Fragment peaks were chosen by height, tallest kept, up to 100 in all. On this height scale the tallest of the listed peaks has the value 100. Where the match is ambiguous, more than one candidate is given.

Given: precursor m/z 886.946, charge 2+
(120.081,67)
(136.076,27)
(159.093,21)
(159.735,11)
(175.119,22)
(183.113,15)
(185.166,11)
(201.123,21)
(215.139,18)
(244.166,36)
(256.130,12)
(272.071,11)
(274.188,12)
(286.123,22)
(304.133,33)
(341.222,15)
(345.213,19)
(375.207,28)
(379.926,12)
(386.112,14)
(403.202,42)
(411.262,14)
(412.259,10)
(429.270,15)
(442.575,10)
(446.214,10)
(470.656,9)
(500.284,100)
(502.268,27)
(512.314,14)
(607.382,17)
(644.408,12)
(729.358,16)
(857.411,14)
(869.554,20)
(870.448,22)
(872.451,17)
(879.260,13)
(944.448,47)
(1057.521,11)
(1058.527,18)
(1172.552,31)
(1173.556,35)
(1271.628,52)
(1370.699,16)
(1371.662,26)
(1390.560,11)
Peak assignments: 175.119: y(1), 274.188: y(2), 500.284: y(4), 729.358: y(6), 857.411: y(7), 944.448: y(8), 1057.521: y(9), 1172.552: y(10), 1271.628: y(11), 1370.699: y(12), 201.123: b(2), 304.133: b(3), 403.202: b(4), 502.268: b(5), 183.113: b(2)-H2O, 286.123: b(3)-H2O, 375.207: a(4), 1173.556: y(10) iso1
Putative peptide: VTCVVVDISQNDPEVR (99%)
Modifications: none; Formula: C74H125N21O27S; Explained intensity: 52%; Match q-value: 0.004; Neutral mass: 1771.877 Da; Residues the ladder does not order: V1-T2, N11-D12, P13-E14

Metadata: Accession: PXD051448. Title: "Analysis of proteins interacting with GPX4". The biological source of the sample is Homo sapiens. Cells lysed in NP40 buffer with protease/phosphatase inhibitors; 250 µg lysate incubated with anti-Flag magnetic beads, washed, bound proteins resolved by SDS-PAGE; LC-MS/MS on LTQ Orbitrap. Sample conditions: strain: A375; material: cell lysate; genotype: empty vector; extract: anti-Flag immunoprecipitation. Protease used: trypsin. Fragment spectra were generated by HCD and measured on LTQ Orbitrap.